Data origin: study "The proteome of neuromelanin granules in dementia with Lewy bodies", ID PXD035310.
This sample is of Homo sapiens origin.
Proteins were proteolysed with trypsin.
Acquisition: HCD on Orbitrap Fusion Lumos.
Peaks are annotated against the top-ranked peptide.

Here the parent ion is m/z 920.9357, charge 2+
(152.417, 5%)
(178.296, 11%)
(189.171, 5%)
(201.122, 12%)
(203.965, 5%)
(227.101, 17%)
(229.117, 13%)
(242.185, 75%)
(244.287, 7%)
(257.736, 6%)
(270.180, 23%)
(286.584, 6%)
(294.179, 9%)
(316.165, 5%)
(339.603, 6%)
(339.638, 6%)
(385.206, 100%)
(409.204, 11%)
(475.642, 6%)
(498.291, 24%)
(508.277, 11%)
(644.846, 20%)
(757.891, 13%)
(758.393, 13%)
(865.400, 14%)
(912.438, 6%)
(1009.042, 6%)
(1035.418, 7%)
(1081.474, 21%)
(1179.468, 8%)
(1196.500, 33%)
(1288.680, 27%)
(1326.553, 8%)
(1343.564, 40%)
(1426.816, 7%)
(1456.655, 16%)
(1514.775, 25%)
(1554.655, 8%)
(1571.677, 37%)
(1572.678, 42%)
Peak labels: internal-ID-CO 201.12, internal-ID 229.12, a2 242.19, b2 270.18, y2 294.18, b3 385.21, y3 409.20, b4 498.29, y4 508.28, y8 865.40, y10 1081.47, y11-NH3 1179.47, y11 1196.50, y12-NH3 1326.55, y12 1343.56, y13 1456.66, y14-NH3 1554.66, y14 1571.68, y14 M+1 1572.68
Sequence: [Carbamidomethyl]-VIDIFDTDGNGEVDFK (confidence 0.60)
Observed mass: 1839.857 Da